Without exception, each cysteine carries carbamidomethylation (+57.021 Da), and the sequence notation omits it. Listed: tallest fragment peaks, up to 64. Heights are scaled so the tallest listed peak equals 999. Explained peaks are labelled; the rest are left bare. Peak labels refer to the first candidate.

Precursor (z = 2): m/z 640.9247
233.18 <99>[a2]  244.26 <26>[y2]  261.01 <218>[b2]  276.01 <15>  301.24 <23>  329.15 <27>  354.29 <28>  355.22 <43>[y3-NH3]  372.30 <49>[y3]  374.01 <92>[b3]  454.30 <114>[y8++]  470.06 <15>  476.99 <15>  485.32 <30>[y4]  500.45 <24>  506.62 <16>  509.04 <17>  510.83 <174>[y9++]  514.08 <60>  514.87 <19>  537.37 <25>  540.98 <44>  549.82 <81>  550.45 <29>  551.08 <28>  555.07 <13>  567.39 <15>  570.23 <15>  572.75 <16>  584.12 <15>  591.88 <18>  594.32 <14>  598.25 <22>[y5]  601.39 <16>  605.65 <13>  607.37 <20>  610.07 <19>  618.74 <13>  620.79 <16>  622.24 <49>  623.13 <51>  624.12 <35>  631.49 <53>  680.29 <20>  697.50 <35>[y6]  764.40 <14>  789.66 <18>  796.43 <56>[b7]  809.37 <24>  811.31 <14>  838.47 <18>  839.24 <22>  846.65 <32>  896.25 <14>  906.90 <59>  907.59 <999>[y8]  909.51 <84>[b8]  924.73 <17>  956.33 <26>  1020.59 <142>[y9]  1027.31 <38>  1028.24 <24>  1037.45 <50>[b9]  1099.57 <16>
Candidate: FIIPIVLLQPK (prob. 0.99)
Modified residues: none
Chemical formula: C65H109N13O13
Calculated monoisotopic mass: 1279.8268 Da
Share of listed intensity explained: 65%
Source protein: 3-phosphoshikimate 1-carboxyvinyltransferase (aroA, A0ABY6HGP3)
Protein positions: 101-111
Protein's organism: Acetobacterium wieringae
Order taken from the database: F1-I2, P4-I5, P10-K11

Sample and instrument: The study's record names Acetobacterium wieringae and Anaerotignum neopropionicum DSM 3847. Recorded for this sample: strain: Acetobacterium wieringae strain JM + Anaerotignum neopropionicum DSM 3847; material: cell pellet; treatment: carbon monoxide with 20 mM acetate; medium: basal medium with 1 mM formate, 0.1 g/L yeast extract, 20 mM acetate, CO/N2/CO2 (50:30:20) headspace; time: day 15; extract: SDS lysate, in-gel trypsin digest; fraction: gel slice 2. The protease used was trypsin. The instrument was LTQ Orbitrap, and the fragmentation method was CID. Fragments were measured at unit resolution, so match them within 0.5 m/z.